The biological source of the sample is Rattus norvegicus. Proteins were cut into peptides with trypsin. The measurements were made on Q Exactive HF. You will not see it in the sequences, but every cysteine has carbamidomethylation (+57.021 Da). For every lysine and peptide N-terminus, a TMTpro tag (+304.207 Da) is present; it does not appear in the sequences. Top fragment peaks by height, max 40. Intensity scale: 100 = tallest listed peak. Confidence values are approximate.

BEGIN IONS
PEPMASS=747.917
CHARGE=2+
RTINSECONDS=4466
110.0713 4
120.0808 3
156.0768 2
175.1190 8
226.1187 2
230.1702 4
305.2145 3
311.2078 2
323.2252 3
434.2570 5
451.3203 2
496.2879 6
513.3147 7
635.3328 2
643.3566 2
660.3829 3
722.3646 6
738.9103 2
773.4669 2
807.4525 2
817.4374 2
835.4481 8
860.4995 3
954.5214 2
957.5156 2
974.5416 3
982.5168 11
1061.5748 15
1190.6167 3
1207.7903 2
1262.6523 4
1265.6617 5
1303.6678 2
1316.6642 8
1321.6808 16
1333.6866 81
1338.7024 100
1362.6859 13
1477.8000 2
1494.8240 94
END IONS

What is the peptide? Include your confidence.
{"ESNSLFPAGIR": "secure"}

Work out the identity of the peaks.
y1 175.1190; y5 513.3147; y6 660.3829; y7 773.4669; y8 860.4995; y9 974.5416; y10 1061.5748; b1 434.2570; b3 635.3328; b4 722.3646; b5 835.4481; b6 982.5168; y5-NH3 496.2879; y6-NH3 643.3566; y9-NH3 957.5156; b5-H2O 817.4374; a5 807.4525; a6 954.5214; p-H2O 2+ 738.9103; p 1494.8240; int. PAG 226.1187; imm. F 120.0808; cleaved tag 305.2145

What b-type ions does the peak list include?
b1, b3, b4, b5 and b6.